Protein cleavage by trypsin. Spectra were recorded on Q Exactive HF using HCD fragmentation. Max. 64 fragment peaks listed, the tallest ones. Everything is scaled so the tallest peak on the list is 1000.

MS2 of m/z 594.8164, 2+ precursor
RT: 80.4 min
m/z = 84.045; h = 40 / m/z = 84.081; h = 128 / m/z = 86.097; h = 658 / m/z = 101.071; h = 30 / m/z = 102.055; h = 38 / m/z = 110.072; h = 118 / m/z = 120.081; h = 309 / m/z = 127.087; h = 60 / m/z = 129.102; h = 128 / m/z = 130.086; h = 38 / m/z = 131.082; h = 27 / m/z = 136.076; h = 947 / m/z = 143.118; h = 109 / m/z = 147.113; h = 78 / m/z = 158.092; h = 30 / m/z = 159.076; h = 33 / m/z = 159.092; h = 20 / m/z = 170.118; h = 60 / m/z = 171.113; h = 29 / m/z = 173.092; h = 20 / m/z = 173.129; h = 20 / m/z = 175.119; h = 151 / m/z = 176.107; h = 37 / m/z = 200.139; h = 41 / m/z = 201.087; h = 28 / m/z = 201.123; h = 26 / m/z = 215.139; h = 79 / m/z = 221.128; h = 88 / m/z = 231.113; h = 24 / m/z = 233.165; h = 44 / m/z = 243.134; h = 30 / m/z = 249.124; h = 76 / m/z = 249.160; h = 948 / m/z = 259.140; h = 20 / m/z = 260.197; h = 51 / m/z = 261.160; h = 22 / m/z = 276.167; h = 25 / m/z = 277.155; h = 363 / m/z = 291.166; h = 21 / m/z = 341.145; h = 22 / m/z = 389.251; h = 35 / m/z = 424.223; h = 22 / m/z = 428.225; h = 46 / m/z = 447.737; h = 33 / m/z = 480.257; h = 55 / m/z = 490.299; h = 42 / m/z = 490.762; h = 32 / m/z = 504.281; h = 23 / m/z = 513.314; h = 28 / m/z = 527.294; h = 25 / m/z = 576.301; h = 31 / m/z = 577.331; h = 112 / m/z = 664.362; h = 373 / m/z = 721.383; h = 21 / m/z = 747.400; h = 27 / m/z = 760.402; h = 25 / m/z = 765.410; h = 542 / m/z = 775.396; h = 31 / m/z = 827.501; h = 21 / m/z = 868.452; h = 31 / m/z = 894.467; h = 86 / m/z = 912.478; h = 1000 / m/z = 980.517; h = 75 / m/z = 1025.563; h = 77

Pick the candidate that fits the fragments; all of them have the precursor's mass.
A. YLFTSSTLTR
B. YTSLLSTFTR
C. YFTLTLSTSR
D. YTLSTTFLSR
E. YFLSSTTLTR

Answer: A

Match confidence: 99%
Peak identities:
912.478,y8+
249.160,a2+
136.076,immonium Y
86.097,immonium L/I
765.410,y7+
664.362,y6+
277.155,b2+
120.081,immonium F
175.119,y1+
577.331,y5+
221.128,int. FT-CO
894.467,y8-H2O+
215.139,int. TL
1025.563,y9+
249.124,int. FT
233.165,int. LF-CO
490.299,y4+
389.251,y3+
447.737,y8-H2O++
158.092,y1-NH3+
747.400,y7-H2O+
276.167,y2+
231.113,int. FT-H2O
504.281,y9-H2O++
424.223,b3+
261.160,int. LF